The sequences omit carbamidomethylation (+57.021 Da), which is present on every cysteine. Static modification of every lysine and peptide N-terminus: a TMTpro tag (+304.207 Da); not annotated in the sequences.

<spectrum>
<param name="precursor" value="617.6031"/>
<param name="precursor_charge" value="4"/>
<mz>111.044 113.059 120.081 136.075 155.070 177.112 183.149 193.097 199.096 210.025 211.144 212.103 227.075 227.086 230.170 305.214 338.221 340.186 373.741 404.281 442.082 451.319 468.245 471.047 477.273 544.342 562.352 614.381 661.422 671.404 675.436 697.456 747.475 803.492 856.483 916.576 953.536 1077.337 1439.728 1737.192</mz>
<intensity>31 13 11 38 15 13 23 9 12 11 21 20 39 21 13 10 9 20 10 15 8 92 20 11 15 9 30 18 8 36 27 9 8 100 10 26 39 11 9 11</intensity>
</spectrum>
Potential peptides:
1) VASLAGLPLEQMPGGAGYK (99%)
Molecular formula: C99[13C]14H185N23[15N]4O31S
Monoisotopic mass: 2466.3802 Da
Precursor error: +1.3 ppm
Neutral mass: 2466.383 Da
Termini: one end was not made by the enzyme
Residues the ladder does not order: A2-S3, A5-G6, P8-M12, G14-A16
What each peak is: 451.319 -> y1, 614.381 -> y2, 671.404 -> y3, 856.483 -> y6, 953.536 -> y7, 477.273 -> y7++, 404.281 -> b1, 562.352 -> b3, 675.436 -> b4, 803.492 -> b6, 916.576 -> b7, 544.342 -> b3-H2O, 183.149 -> internal LP-CO, 211.144 -> internal LP, 212.103 -> internal PGG, 340.186 -> internal PLE, 468.245 -> internal PLEQ, 136.075 -> imm(Y), 305.214 -> tag ion

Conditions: Proteins were cut into peptides with trypsin. MS/MS acquired on Orbitrap Exploris 480. Fragment peaks have been charge-reduced to 1+ wherever their charge could be determined.